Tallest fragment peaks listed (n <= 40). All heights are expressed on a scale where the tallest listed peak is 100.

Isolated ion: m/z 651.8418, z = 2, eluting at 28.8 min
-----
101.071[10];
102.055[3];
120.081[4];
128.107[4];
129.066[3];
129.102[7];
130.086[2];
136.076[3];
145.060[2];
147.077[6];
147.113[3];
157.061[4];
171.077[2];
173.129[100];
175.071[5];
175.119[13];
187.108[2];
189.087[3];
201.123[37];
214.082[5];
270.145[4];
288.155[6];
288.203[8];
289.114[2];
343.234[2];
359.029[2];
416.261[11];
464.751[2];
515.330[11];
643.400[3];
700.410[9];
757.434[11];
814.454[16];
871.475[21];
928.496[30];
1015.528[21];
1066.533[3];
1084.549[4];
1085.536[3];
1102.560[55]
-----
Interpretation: TVSSGGGGGQVQLR
Certainty: 99%
Formula: C52H91N19O20
Calculated mass: 1301.6688 Da
Mass error: +0.2 ppm
Bonds covered: 11 of 13
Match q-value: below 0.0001
Taxon: Drosophila melanogaster
Precursor neutral mass: 1301.669 Da
Labelled peaks: [(175.12, "y1"), (288.20, "y2"), (416.26, "y3"), (515.33, "y4"), (700.41, "y6"), (757.43, "y7"), (814.45, "y8"), (871.48, "y9"), (928.50, "y10"), (464.75, "y10 2+"), (1015.53, "y11"), (1102.56, "y12"), (201.12, "b2"), (288.16, "b3"), (1084.55, "y12-H2O"), (1085.54, "y12-NH3"), (270.15, "b3-H2O"), (173.13, "a2"), (145.06, "internal SG"), (147.08, "internal SS-CO"), (157.06, "internal SS-H2O"), (175.07, "internal SS"), (187.11, "internal VS"), (289.11, "internal SSGG"), (101.07, "imm Q")]

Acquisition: Sample from Drosophila melanogaster. The proteins underwent trypsin digestion. For these measurements the instrument was Q Exactive and fragmentation was done by HCD.